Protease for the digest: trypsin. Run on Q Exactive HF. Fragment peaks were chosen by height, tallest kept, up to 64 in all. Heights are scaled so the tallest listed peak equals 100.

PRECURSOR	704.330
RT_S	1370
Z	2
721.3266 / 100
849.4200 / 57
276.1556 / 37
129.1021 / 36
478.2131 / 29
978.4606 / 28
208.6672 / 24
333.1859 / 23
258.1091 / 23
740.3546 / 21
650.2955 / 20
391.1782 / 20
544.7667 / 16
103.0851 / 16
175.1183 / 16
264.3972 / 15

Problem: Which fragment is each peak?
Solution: 175.1183: y1 +R | 333.1859: y3 +SA | 650.2955: y6 +AMD | 721.3266: y7 +A | 849.4200: y8 +K | 978.4606: y9 +E | 740.3546: b7-H2O | 258.1091: internal EQ

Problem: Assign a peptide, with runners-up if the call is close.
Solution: {"ATEQEKAAMDSAR": "99%"}

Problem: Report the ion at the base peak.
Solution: m/z 721.3266 = y7; the last 7 residues (AAMDSAR), charge 1+.

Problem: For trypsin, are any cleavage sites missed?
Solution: Yes, 1: after K6.

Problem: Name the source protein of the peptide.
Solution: Proteasome adapter and scaffold protein ECM29 (ECPAS, Q5VYK3), residues 1319 to 1331.

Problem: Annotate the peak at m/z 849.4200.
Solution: m/z 849.4200, ion y8, the last 8 residues (KAAMDSAR), charge 1+.